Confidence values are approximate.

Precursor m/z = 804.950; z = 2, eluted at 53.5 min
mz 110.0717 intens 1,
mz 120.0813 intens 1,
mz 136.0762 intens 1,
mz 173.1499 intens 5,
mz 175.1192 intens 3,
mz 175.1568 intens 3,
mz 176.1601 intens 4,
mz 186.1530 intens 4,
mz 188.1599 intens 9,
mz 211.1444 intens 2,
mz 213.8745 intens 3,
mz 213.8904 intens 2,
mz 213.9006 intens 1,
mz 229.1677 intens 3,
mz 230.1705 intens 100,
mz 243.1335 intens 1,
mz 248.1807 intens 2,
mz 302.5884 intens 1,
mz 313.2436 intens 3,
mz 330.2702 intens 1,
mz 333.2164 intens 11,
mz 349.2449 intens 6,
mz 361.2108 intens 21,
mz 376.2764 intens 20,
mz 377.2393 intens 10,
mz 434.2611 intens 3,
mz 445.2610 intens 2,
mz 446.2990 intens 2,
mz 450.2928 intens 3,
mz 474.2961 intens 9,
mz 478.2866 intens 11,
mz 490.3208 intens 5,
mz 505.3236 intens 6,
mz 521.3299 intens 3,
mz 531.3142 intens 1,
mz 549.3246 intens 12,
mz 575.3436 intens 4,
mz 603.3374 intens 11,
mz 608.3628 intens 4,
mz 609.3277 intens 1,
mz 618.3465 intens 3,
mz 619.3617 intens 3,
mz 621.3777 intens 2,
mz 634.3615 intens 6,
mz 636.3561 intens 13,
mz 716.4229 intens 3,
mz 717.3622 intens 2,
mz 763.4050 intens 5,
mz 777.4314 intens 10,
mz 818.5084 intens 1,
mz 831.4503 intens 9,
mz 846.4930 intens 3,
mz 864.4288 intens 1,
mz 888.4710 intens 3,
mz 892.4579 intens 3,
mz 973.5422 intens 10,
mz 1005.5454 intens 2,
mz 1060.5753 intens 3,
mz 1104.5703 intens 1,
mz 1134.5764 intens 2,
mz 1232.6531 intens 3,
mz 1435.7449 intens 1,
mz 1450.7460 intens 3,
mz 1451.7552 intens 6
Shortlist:
* [+229.1629]-FTASPLEEEK[+229.1629] (prob. 99%)
Chemical formula: C67[13C]8H119N13[15N]2O23
Monoisotopic mass: 1607.8812 Da
Share of listed intensity explained: 57%
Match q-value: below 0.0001
Protein match: Biliverdin reductase A (Blvra, Q9CY64)
Residues whose order the peaks leave open: P5-L6
Interpreted peaks:
- 120.0813: immonium F
- 230.1705: intact tag
- 349.2449: a1
- 376.2764: y1
- 377.2393: b1
- 450.2928: a2
- 478.2866: b2
- 505.3236: y2
- 521.3299: a3
- 531.3142: b3-H2O
- 549.3246: b3
- 608.3628: a4
- 618.3465: b4-H2O
- 634.3615: y3
- 636.3561: b4
- 763.4050: y4
- 846.4930: b6
- 973.5422: y6
- 1060.5753: y7
- 1104.5703: b8
- 1232.6531: y9

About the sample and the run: The sample comes from Mus musculus. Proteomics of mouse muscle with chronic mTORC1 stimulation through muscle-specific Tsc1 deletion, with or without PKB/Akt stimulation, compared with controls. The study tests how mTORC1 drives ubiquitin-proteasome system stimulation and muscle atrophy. Conditions of this sample: material: skeletal muscle. Proteins were subjected to digestion with trypsin. MS used: Q Exactive HF.